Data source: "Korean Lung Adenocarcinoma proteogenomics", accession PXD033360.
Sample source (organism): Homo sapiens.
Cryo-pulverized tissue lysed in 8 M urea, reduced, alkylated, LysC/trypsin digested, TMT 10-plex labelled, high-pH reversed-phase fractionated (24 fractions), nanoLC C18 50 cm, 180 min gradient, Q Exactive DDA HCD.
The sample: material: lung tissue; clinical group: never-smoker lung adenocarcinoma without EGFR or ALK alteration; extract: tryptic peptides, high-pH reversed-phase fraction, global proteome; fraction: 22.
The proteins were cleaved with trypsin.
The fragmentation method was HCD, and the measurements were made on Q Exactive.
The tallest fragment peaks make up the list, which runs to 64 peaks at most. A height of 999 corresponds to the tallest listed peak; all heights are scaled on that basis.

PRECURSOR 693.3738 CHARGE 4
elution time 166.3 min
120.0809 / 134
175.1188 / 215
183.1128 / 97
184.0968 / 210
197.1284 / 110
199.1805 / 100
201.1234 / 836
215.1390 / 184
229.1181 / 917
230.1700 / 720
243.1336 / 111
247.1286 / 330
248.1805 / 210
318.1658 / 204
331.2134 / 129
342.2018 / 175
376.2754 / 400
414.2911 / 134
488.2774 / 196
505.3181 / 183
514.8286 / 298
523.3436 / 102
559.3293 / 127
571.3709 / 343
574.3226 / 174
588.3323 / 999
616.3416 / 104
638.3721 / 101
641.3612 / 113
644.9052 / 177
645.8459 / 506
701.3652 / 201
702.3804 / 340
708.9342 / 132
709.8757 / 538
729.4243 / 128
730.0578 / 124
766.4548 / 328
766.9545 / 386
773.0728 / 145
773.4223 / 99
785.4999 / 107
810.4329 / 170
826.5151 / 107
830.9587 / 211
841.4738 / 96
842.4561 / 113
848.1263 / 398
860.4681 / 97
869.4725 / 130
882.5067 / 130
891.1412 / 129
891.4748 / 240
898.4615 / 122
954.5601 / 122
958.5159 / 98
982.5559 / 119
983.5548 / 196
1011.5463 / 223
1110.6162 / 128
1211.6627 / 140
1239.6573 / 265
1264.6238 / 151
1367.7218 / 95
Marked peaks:
| m/z | ion |
|---|---|
| 376.2754 | y1 |
| 505.3181 | y2 |
| 331.2134 | y3++ |
| 488.2774 | y6++ |
| 588.3323 | y8++ |
| 645.8459 | y9++ |
| 709.8757 | y10++ |
| 810.4329 | y18+++ |
| 848.1263 | y19+++ |
| 891.1412 | y20+++ |
| 229.1181 | b2 |
| 342.2018 | b3 |
| 869.4725 | b7 |
| 982.5559 | b8 |
| 1110.6162 | b9 |
| 1239.6573 | b10 |
| 958.5159 | y6-NH3 |
| 701.3652 | y10-NH3++ |
| 201.1234 | a2 |
| 841.4738 | a7 |
| 954.5601 | a8 |
| 1211.6627 | a10 |
| 215.1390 | EL-CO internal |
| 243.1336 | EL internal |
| 230.1700 | tag ion |
| 891.4748 | y20+++ isotope |
Best candidate: VELLERELQELQDSLNAEREK(+229.16) [confident]
Mods: a TMT 6/10/11-plex tag on K21
Chemical formula: C115[13C]4H201N32[15N]O42
Calculated mass: 2769.4711 Da
Precursor mass error: -1.8 ppm
Intensity explained: 56%
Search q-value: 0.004
Organism: Homo sapiens
Observed mass: 2769.466 Da
Order not fixed by the main ion series: L4-E7, S14-L15, N16-E18